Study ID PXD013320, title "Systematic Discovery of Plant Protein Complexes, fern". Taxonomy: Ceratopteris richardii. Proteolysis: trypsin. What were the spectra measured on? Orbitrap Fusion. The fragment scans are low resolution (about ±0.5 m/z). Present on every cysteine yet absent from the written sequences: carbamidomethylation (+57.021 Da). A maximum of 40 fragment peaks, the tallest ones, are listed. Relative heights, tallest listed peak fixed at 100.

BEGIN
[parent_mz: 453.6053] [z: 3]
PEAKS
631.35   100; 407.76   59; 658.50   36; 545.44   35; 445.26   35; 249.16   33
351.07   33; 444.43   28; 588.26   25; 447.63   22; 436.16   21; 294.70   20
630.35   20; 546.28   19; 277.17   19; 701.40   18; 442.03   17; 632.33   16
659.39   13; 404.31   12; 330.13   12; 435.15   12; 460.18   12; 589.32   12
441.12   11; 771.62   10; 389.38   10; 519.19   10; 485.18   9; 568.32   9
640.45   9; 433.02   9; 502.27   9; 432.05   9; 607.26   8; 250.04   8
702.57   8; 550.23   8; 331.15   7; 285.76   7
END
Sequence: RSSEQLLTIALK
Posterior probability: 99%
Modified residues: none | Elemental formula: C59H107N17O19 | Intensity explained: 45% | Cleavages seen: 6 of 11 | Order taken from the database: R1-E4, I9-A10, L11-K12
Peak labels: b7++ = 407.76, y6+ = 658.50, y5+ = 545.44, b6++ = 351.07, y4+ = 444.43, b5+ = 588.26, precursor-H2O+++ = 447.63, b5++ = 294.70, b6+ = 701.40, y6+ M+1 = 659.39, b4+ = 460.18, b5+ M+1 = 589.32, y7+ = 771.62, b6+ M+1 = 702.57, b10++ = 550.23, b5-H2O++ = 285.76